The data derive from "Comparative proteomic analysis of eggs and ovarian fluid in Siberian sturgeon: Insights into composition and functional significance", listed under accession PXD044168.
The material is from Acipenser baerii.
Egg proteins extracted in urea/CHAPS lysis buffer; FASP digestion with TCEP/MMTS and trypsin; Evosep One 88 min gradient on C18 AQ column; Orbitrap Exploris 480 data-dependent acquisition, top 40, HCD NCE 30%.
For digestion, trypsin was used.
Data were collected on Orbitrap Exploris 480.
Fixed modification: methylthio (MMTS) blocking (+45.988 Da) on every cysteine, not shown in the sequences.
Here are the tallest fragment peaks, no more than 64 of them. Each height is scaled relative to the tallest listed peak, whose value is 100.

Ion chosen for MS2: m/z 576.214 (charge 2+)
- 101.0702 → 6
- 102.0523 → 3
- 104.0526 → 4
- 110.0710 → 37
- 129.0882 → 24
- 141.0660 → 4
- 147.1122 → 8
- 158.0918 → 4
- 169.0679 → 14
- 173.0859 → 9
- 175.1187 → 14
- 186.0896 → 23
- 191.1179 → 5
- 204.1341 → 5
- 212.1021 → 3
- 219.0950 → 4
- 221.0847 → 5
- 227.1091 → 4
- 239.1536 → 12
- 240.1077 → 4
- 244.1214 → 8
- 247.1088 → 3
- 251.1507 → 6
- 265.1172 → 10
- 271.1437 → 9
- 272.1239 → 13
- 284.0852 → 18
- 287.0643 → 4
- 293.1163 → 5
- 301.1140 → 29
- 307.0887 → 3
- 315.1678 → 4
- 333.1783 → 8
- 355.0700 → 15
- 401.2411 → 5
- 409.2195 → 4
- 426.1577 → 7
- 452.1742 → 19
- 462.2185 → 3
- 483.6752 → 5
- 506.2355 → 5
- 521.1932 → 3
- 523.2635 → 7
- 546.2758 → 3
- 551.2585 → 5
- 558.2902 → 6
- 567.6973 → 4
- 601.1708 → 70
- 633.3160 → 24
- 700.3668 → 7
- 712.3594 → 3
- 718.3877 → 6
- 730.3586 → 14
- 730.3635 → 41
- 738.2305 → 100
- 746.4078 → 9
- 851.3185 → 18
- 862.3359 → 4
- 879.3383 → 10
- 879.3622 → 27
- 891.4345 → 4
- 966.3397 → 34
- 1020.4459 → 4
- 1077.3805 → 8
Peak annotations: 101.0702 imm. Q; 110.0710 imm. H; 158.0918 a2; 175.1187 y1; 186.0896 b2; 251.1507 LH internal; 284.0852 b3-NH3; 287.0643 HC internal; 301.1140 b3; 307.0887 y2-NH3; 426.1577 y7 2+; 452.1742 y4; 483.6752 y8 2+; 523.2635 a5; 551.2585 b5; 567.6973 precursor-NH3 2+; 601.1708 y5; 738.2305 y6; 851.3185 y7; 966.3397 y8; 1077.3805 y9-NH3
What it could be:
#1 GQDLHCGACR | 99%
Modifications: only the fixed ones; Calculated monoisotopic mass: 1150.4140 Da; Intensity explained: 54%; Bond coverage: 6 of 9; Observed mass: 1150.413 Da; Order taken from the database: G1-Q2, G7-C9